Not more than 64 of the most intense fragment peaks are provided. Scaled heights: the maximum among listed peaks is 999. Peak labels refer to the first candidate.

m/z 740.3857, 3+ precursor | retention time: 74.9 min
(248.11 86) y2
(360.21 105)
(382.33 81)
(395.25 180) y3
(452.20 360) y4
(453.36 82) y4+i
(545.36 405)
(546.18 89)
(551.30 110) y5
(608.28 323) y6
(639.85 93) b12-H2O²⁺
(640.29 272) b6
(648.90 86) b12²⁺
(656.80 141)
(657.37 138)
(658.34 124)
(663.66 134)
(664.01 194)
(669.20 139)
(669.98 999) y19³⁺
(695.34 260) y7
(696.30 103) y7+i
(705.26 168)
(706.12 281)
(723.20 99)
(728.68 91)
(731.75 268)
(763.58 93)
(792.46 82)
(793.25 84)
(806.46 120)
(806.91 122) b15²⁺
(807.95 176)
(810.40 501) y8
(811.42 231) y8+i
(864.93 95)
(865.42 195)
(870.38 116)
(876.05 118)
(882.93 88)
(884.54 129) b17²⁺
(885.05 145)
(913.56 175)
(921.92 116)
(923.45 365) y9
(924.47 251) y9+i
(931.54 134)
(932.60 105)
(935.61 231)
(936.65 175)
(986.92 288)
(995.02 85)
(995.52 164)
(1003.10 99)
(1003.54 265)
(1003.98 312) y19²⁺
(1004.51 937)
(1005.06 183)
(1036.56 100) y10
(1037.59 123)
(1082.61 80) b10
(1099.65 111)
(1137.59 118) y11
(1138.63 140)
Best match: LVPDKSNNTLTIIDSGVGM[Oxidation]TK
Match probability: 99%
Monoisotopic mass: 2218.1515 Da
Precursor mass error: -7.3 ppm
Cleavages seen: 12 of 20
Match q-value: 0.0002

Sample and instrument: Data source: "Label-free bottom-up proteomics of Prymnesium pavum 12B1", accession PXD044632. Sample: Prymnesium parvum. Recorded for this sample: strain: 12B1; material: lyophilized cell pellet; extract: tryptic peptides (urea/SDS lysate). Peptides were produced with trypsin as the protease. The fragmentation method was CID, and the measurements were made on Orbitrap Fusion. The fragment scans are low resolution (about ±0.5 m/z).